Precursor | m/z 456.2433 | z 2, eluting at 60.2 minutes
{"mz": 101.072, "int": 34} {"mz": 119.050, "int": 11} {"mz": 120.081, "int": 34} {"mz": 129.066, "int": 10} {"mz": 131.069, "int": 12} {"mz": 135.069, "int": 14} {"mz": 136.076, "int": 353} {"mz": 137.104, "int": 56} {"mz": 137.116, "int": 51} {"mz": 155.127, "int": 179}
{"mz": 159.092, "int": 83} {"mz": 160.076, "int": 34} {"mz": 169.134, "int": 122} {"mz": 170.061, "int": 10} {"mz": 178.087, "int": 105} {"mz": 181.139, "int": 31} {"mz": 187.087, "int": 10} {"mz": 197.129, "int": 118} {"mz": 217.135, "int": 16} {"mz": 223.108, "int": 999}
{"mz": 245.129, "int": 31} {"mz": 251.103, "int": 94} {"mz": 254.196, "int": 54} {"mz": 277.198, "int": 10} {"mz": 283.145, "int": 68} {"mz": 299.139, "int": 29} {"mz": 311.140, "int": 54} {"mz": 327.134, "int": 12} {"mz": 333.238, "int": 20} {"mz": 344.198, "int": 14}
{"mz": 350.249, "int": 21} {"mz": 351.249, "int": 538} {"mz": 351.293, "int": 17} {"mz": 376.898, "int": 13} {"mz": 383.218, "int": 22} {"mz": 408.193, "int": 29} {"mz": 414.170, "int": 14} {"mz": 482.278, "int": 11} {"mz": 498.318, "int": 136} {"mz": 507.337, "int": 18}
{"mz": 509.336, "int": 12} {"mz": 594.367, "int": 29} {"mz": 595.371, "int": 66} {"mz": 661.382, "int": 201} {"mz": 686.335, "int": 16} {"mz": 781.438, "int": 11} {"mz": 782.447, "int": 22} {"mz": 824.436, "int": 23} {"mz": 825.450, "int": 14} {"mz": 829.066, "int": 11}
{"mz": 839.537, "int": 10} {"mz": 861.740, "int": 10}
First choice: SYYFPVK(+8.01), probability 0.99
Error: +4.4 ppm
Share of listed intensity explained: 81%
Cleavages seen: 5 of 6
Source protein: Splicing factor 3B subunit 3 (SF3B3, Q15393)
Residues: 1165-1171
Species: Homo sapiens
Observed mass: 910.472 Da
Assigned peaks: 155.127 [y1], 254.196 [y2], 351.249 [y3], 498.318 [y4], 661.382 [y5], 251.103 [b2], 414.170 [b3], 137.116 [y1-18], 333.238 [y3-18], 223.108 [a2], 169.134 [int PV-28], 197.129 [int PV], 217.135 [int FP-28], 245.129 [int FP], 283.145 [int YF-28], 299.139 [int YY-28], 311.140 [int YF], 327.134 [int YY], 344.198 [int FPV], 408.193 [int YFP], 120.081 [imm. F], 136.076 [imm. Y]

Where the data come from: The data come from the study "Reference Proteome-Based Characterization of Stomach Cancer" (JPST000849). Sample: Homo sapiens. Experimental condition: strain: MKN-74; material: cells; health: stomach cancer; fraction: fraction 7. Digestion was done with trypsin. MS2 spectra: HCD, acquired on Q Exactive.